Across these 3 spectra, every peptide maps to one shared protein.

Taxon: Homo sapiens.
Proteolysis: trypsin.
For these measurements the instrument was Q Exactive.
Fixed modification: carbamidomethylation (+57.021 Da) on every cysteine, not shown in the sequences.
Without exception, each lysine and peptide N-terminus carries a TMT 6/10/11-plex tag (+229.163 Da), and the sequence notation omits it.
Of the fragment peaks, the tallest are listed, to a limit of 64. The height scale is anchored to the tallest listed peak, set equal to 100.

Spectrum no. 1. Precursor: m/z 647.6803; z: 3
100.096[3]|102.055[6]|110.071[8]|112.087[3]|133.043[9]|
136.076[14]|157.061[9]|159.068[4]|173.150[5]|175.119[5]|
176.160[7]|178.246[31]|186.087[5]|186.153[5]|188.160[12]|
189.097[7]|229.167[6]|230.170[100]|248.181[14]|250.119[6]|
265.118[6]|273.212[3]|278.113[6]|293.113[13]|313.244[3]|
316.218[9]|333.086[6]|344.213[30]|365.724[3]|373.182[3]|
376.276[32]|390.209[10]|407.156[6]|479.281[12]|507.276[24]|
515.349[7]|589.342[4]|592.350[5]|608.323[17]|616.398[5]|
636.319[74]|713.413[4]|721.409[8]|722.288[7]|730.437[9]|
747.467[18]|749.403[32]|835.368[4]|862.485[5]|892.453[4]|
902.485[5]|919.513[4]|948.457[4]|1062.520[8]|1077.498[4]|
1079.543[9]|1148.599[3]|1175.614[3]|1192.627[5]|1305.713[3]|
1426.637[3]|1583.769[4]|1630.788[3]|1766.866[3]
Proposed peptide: NYELLCGDNTRK (confident, 99%)
Annotation:
cleaved tag	230.170
b_3	636.319
b_4	749.403
y_1	376.276
b_1	344.213
b_2	507.276
y_4	747.467
a_3	608.323
Imm-Y	136.076
int(YE)	293.113
a_2	479.281
y_4-NH3	730.437
b_7	1079.543
a_1	316.218
Imm-C(cam)	133.043
a_4	721.409
b_7-NH3	1062.520
y_2-NH3	515.349
int(YE-CO)	265.118
Imm-E	102.055
int(CGD)	333.086
y_6-NH3	902.485
b_5	862.485
y_3-NH3	616.398
y_8	1192.627
y_6	919.513
Imm-R-NH3	112.087
y_4-NH3++	365.724
y_9	1305.713
y_8-NH3	1175.614

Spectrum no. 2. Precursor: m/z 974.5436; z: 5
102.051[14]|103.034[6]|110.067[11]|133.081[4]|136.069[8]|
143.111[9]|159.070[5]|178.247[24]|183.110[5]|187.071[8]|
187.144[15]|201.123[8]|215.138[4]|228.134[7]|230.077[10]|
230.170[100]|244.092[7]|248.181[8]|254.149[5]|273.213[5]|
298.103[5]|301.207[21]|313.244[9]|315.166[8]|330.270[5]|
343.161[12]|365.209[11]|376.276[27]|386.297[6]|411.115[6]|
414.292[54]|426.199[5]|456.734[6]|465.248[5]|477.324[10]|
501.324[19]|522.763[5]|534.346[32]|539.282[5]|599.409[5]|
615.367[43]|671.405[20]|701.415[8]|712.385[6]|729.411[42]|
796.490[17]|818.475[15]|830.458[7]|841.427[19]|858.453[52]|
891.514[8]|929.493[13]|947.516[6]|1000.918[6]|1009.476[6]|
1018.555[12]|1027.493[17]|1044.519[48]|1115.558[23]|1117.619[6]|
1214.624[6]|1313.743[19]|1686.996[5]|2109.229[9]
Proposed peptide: AISNNEADAVTLDGGLVYEAGLKPNNLKPVVAEFHGTK (confident, 99%)
Annotation:
cleaved tag	230.170
b_2	414.292
b_6	858.453
b_8	1044.519
b_4	615.367
b_5	729.411
y_3	534.346
y_1	376.276
b_9	1115.558
b_1	301.207
y_4	671.405
b_3	501.324
b_6-NH3	841.427
y_10	1313.743
int(PNNLK)	796.490
b_8-NH3	1027.493
int(TL-CO)	187.144
y_5	818.475
b_7	929.493
int(LDGG)	343.161
y_7	1018.555
int(DGG)	230.077
y_2	477.324
y_15	2109.229
int(IS)	201.123
a_5	701.415
int(AD)	187.071
int(ISN)	315.166
int(NL)	228.134
int(NE)	244.092
a_6	830.458
y_8	1117.619
b_10	1214.624
b_5-NH3	712.385
a_2	386.297
y_6	947.516
int(AGLK)	599.409
a_1	273.213
int(TL)	215.138

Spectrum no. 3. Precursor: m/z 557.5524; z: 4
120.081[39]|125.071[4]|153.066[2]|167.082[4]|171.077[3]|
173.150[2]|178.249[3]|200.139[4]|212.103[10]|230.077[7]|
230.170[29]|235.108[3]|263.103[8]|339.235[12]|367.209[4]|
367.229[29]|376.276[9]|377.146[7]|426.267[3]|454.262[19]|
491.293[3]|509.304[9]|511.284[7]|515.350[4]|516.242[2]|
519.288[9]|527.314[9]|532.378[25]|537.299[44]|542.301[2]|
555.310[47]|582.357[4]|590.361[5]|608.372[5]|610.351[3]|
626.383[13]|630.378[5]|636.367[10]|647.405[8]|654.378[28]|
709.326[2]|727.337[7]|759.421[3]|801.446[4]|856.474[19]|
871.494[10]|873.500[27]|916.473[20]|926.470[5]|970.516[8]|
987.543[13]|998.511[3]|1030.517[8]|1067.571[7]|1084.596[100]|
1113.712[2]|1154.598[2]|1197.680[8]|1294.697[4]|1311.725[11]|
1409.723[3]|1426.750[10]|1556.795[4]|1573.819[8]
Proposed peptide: HSTVFDNLPNPEDRK (confident, 99%)
Annotation:
y_7	1084.596
b_3	555.310
b_3-H2O	537.299
Imm-F	120.081
b_1	367.229
cleaved tag	230.170
b_4	654.378
y_5	873.500
y_2	532.378
b_6	916.473
b_2	454.262
y_5-NH3	856.474
a_4	626.383
y_6	987.543
a_1	339.235
y_9	1311.725
y_10	1426.750
b_4-H2O	636.367
int(PN)	212.103
y_1	376.276
a_3	527.314
y_8	1197.680
y_3	647.405
y_6-NH3	970.516
b_7	1030.517
y_11	1573.819
int(FD)	263.103
y_7-NH3	1067.571
int(FDN)	377.146
int(DN)	230.077
y_3-NH3	630.378
b_14++	926.470
y_2-NH3	515.350
b_5	801.446
y_9-NH3	1294.697
y_11-NH3	1556.795
y_10-NH3	1409.723
int(FD-CO)	235.108
y_4-NH3	759.421
a_2	426.267
int(PNPEDR)	709.326

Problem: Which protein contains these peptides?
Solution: Serotransferrin (TF, Q29443, Bos taurus).

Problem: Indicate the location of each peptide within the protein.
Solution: AISNNEADAVTLDGGLVYEAGLKPNNLKPVVAEFHGTK (69-106), HSTVFDNLPNPEDRK (230-244), NYELLCGDNTRK (245-256).

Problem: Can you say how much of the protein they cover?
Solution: The protein has 704 residues and they cover 65 of them (9%).